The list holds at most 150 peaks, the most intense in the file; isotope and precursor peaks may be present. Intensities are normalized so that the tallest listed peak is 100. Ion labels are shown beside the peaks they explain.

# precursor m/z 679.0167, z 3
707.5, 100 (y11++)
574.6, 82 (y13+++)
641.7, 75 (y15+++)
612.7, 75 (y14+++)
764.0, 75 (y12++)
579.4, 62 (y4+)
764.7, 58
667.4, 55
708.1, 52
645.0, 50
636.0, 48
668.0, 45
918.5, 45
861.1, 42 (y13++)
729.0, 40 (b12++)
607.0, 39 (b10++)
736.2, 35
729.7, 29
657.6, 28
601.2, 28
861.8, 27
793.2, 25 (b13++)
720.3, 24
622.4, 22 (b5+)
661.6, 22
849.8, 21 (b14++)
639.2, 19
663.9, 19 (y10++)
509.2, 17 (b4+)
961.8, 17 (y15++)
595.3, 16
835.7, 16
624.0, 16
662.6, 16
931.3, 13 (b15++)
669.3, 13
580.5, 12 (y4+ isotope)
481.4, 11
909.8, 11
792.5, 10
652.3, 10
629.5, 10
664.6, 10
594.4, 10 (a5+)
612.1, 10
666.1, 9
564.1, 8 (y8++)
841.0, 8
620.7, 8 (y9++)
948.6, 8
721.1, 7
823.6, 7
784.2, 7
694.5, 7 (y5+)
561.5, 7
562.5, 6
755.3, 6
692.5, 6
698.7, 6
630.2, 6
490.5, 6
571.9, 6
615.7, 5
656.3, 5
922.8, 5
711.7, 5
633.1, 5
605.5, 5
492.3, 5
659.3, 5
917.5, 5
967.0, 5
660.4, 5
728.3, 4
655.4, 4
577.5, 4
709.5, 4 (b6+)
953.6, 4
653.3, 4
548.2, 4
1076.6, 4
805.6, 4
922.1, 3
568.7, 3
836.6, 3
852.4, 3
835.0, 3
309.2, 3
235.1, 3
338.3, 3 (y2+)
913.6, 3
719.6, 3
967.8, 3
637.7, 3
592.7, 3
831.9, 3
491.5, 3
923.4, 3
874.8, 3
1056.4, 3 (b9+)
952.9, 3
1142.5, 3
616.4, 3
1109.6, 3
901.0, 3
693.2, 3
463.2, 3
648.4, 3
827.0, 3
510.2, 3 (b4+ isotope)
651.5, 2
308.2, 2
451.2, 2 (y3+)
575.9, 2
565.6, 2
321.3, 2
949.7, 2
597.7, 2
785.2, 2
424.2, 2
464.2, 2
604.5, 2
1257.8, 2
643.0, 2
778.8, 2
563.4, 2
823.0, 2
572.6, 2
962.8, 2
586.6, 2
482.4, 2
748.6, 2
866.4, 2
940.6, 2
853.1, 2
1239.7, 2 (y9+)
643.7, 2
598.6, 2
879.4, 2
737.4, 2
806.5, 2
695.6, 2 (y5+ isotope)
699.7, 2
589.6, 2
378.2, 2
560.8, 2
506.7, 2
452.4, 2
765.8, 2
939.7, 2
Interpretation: LSNH[+57.0215]ISSLFREDQIYR
Certainty: strong, 90%
Mods: carbamidomethylation on H4
Chemical formula: C89H139N27O28
Monoisotopic mass: 2034.0283 Da
Precursor error: -0.0 ppm
Matched intensity: 43%
Backbone bonds with an ion: 15 of 15
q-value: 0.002
Protein match: Glucose-6-phosphate 1-dehydrogenase (G6PD, P11413)
Species: Homo sapiens
Residues the ladder does not order: none

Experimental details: The sample under study is from Homo sapiens. Conditions of this sample: genotype: G6PD site-specific acetyl-lysine K89; extract: in-gel trypsin digest of G6PD band. The sample was digested using trypsin. Instrument and fragmentation method: LTQ Orbitrap, CID. Low-resolution MS/MS; allow 0.5 m/z on fragment masses.